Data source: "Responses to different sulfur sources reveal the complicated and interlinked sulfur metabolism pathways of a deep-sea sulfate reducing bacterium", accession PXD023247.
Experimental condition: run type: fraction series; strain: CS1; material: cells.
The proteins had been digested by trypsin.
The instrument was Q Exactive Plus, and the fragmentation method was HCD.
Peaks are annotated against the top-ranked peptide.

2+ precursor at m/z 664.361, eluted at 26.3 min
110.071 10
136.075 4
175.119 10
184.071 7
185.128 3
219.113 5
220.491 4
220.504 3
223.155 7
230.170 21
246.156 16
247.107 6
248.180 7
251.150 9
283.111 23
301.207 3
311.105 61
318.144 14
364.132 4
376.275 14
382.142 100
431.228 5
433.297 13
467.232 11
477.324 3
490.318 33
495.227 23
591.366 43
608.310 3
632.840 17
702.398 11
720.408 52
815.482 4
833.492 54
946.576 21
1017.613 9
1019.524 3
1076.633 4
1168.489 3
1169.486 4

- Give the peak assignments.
  376.275 = y1 +K[TMT6plex] | 433.297 = y2 +G | 490.318 = y3 +G | 591.366 = y4 +T | 720.408 = y5 +E | 833.492 = y6 +I | 946.576 = y7 +I | 1017.613 = y8 +A | 311.105 = b2 +M[Oxidation]Y | 382.142 = b3 +A | 495.227 = b4 +I | 608.310 = b5 +I | 702.398 = y5-H2O | 815.482 = y6-H2O | 247.107 = b2-CH4SO | 318.144 = b3-CH4SO | 364.132 = b3-H2O | 431.228 = b4-CH4SO | 283.111 = a2 | 467.232 = a4 | 185.128 = int(AI) | 136.075 = Imm-Y | 230.170 = tag ion

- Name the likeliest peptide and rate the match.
  * M[Oxidation]YAIIETGGK[TMT6plex] - very strong

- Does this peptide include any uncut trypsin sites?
  Missed cleavages: none.

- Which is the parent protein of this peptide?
  Large ribosomal subunit protein bL21 (rplU, A0A6P1ZKK3), residues 1 to 10.